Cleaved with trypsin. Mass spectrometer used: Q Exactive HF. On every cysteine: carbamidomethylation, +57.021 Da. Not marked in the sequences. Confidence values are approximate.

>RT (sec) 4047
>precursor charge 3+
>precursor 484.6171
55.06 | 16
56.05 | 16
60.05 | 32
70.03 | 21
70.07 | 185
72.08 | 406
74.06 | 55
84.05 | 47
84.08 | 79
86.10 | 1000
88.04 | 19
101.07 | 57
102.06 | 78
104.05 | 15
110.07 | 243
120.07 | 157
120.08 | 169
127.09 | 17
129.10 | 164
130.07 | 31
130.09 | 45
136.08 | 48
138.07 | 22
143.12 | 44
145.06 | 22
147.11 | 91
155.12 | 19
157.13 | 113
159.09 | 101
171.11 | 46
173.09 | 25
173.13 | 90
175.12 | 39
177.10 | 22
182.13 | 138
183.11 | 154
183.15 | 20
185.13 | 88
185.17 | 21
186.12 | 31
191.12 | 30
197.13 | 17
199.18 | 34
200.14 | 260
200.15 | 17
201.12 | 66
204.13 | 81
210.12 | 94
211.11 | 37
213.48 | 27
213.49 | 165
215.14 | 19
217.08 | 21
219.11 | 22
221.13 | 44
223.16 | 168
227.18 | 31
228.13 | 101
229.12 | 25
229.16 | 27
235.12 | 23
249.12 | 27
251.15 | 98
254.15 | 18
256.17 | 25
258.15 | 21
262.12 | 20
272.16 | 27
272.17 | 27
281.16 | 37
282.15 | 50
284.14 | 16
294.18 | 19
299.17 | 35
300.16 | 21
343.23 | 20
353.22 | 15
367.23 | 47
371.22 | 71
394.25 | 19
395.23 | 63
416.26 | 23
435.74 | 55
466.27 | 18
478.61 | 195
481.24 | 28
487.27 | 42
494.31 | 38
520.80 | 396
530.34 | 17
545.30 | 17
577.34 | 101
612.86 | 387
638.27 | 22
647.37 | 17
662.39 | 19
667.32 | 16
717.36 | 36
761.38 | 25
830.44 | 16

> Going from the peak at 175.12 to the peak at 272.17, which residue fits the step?
Observed difference: 97.05. Matching residue: proline (P). Residue mass: 97.05.

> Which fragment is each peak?
* 70.07 = imm P
* 72.08 = imm V
* 84.05 = imm E-H2O
* 86.10 = imm L/I
* 101.07 = a_1
* 102.06 = imm E
* 143.12 = internal-VA-CO
* 157.13 = internal-AL-CO
* 171.11 = internal-VA
* 175.12 = y_1
* 185.13 = internal-AL
* 200.14 = a_2
* 201.12 = internal-VE-CO
* 210.12 = b_2-H2O
* 211.11 = b_2-NH3
* 228.13 = b_2
* 229.12 = internal-VE
* 256.17 = internal-ALA
* 272.17 = y_2
* 281.16 = b_3-H2O
* 282.15 = b_3-NH3
* 299.17 = b_3
* 300.16 = internal-AVE
* 371.22 = y_6++
* 394.25 = b_4-H2O
* 395.23 = b_4-NH3
* 435.74 = y_7++
* 466.27 = b_5-NH3
* 478.61 = precursor-H2O+++
* 520.80 = y_9++
* 577.34 = y_10++
* 612.86 = y_11++
* 662.39 = y_12++

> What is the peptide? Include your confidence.
1. QVALAVEEAIRPR	99%